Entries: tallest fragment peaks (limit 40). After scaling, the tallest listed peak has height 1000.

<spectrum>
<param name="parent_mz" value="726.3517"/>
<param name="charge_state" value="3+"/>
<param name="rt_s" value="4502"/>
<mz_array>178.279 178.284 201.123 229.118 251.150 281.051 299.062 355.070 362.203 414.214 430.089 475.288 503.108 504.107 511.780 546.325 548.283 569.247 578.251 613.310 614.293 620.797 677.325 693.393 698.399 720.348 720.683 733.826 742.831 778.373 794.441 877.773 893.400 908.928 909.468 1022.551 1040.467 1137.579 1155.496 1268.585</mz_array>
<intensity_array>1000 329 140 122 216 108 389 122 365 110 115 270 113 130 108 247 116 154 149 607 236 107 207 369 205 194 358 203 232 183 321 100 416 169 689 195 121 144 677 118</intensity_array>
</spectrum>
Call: DRYLETDFDLDTFALSQK (confidence 99%)
Modifications: none
Calculated monoisotopic mass: 2176.0324 Da
Explained intensity: 60%
Cleavages seen: 12 of 17
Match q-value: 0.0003
Protein's organism: Bacillus subtilis
Residues the ladder does not order: D1-L4, S16-K18
Fragment matches: 201.123 [internal LS], 229.118 [internal DL], 362.203 [y3], 475.288 [y4], 511.780 [y9(2+)], 546.325 [y5], 548.283 [b4], 569.247 [b9-H2O(2+)], 578.251 [b9(2+)], 677.325 [b5], 693.393 [y6], 720.348 [prec-H2O(3+)], 720.683 [prec-NH3(3+)], 733.826 [b12-H2O(2+)], 742.831 [b12(2+)], 778.373 [b6], 794.441 [y7], 893.400 [b7], 909.468 [y8], 1022.551 [y9], 1040.467 [b8], 1137.579 [y10], 1155.496 [b9], 1268.585 [b10]

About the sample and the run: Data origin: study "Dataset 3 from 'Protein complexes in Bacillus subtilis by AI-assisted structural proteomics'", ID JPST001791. The sample material stems from Bacillus subtilis subsp. subtilis str. 168. Cells crosslinked in suspension with DSSO, lysed; soluble proteome fractionated by protein SEC into pools; tryptic digestion; crosslinked peptides enriched by SCX and separated by peptide SEC; Orbitrap Fusion Lumos or Q Exactive HF LC-MS/MS. Recorded for this sample: strain: 168; material: cells, soluble proteome; treatment: in-cell crosslinking with DSSO; extract: crosslinked peptides enriched by cation exchange and size exclusion chromatography. The digestion used trypsin. Instrument: Orbitrap Fusion Lumos.